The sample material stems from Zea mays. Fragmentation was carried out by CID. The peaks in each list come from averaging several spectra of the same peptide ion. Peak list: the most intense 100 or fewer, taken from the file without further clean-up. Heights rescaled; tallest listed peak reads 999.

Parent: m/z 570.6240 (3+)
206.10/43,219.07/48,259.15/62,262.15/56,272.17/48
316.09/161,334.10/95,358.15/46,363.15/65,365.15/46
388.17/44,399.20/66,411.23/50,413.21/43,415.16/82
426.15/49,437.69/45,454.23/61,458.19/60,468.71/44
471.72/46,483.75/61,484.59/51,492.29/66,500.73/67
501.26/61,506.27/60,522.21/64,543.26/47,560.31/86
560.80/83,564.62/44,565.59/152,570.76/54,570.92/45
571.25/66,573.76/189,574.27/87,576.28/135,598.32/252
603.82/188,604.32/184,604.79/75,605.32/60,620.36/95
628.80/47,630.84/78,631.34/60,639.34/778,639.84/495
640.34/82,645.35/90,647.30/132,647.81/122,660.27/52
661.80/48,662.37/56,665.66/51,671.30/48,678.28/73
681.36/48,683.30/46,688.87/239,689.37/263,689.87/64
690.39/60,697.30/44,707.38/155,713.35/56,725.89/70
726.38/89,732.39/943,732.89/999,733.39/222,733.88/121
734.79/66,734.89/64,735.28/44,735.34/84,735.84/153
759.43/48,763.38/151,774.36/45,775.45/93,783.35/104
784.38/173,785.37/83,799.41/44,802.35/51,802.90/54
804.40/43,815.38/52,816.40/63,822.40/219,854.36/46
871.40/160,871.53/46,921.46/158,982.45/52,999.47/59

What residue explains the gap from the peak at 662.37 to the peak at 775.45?
A difference of 113.08 is observed; it matches leucine or isoleucine (L/I), residue mass 113.08.

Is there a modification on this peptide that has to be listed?
Yes, the peptide bears carbamidomethylation on C8.

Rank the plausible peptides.
DMSVASAC(cam)LLPHRPR
Certainty: 99%
Other candidates: n/a

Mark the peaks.
272.17,y2
662.37,y5
775.45,y6
560.31,y9++
603.82,y10++
639.34,y11++
688.87,y12++
732.39,y13++
334.10,b3
411.23,y3-NH3
645.35,y5-NH3
871.53,y7-NH3
630.84,y11-NH3++
316.09,b3-H2O
415.16,b4-H2O
219.07,a2
564.62,parent-H2O+++
560.80,y9++ iso1
604.32,y10++ iso1
631.34,y11-NH3++ iso1
639.84,y11++ iso1
640.34,y11++ iso2
689.37,y12++ iso1
689.87,y12++ iso2
690.39,y12++ iso3
732.89,y13++ iso1
733.39,y13++ iso2